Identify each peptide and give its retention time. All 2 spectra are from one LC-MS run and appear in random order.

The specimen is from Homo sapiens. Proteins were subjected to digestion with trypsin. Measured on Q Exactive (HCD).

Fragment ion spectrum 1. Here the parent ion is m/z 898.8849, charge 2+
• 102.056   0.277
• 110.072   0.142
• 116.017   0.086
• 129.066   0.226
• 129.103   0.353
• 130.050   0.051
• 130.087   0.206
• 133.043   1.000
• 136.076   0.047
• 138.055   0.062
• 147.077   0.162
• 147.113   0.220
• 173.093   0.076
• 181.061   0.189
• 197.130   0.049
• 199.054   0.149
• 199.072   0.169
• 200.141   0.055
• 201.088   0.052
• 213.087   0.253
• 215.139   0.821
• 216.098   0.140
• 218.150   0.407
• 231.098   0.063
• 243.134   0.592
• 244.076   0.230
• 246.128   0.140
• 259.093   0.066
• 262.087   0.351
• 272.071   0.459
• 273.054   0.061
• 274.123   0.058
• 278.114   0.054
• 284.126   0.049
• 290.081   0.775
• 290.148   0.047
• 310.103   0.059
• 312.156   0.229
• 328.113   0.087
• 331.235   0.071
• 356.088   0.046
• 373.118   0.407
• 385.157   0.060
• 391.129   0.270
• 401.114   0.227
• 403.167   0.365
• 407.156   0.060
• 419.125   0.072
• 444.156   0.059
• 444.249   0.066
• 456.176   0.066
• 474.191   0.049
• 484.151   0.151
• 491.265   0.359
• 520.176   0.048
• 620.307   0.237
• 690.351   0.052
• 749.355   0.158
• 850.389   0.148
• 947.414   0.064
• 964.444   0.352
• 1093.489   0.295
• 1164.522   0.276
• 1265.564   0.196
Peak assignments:
  147.113 y1
  218.150 y2
  331.235 y3
  491.265 y4
  620.307 y5
  749.355 y6
  964.444 y8
  1093.489 y9
  1164.522 y10
  1265.564 y11
  243.134 b2
  403.167 b3
  129.103 y1-H2O
  130.087 y1-NH3
  200.141 y2-H2O
  947.414 y8-NH3
  385.157 b3-H2O
  215.139 a2
  373.118 internal-C[Carbamidomethyl]ET-H2O
  391.129 internal-C[Carbamidomethyl]ET
  401.114 internal-EC[Carbamidomethyl]E-H2O
  419.125 internal-EC[Carbamidomethyl]E
  102.056 immonium E
  133.043 immonium C(cam)
Shortlist:
* IEC[Carbamidomethyl]ETAENTEEC[Carbamidomethyl]IAK | firm, 99%
Retention time: 17.9 min

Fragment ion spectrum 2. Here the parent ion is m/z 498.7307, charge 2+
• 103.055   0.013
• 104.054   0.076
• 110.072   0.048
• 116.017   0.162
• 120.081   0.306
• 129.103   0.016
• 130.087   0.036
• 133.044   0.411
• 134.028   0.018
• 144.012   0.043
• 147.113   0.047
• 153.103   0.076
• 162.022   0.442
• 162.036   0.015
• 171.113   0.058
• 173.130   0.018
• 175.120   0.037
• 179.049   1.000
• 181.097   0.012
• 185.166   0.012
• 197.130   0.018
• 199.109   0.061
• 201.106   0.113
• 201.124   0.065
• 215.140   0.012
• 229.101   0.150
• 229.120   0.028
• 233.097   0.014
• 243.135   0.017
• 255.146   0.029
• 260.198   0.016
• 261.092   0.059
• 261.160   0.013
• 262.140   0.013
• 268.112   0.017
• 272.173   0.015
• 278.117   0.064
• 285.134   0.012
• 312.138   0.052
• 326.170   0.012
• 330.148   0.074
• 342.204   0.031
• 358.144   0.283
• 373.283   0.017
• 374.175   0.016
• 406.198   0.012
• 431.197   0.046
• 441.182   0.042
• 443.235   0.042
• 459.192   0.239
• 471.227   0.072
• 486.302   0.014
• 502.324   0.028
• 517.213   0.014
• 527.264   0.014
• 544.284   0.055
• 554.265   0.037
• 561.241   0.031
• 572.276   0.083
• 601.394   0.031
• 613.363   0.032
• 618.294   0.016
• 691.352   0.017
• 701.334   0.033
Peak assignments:
  179.049 y1
  278.117 y2
  199.109 b2
  330.148 b3
  459.192 b4
  572.276 b5
  181.097 b2-H2O
  312.138 b3-H2O
  441.182 b4-H2O
  554.265 b5-H2O
  701.334 b6-H2O
  171.113 a2
  431.197 a4
  544.284 a5
  201.106 internal-PM-CO
  215.140 internal-EI-CO
  229.101 internal-PM
  233.097 internal-ME-CO
  243.135 internal-EI
  261.092 internal-ME
  261.160 internal-IF
  358.144 internal-PME
  374.175 internal-MEI
  471.227 internal-PMEI
  618.294 internal-PMEIF
  104.054 immonium M
  120.081 immonium F
  133.044 immonium C(cam)
Shortlist:
* TPMEIFVC[Carbamidomethyl] | firm, 99%
Retention time: 39.8 min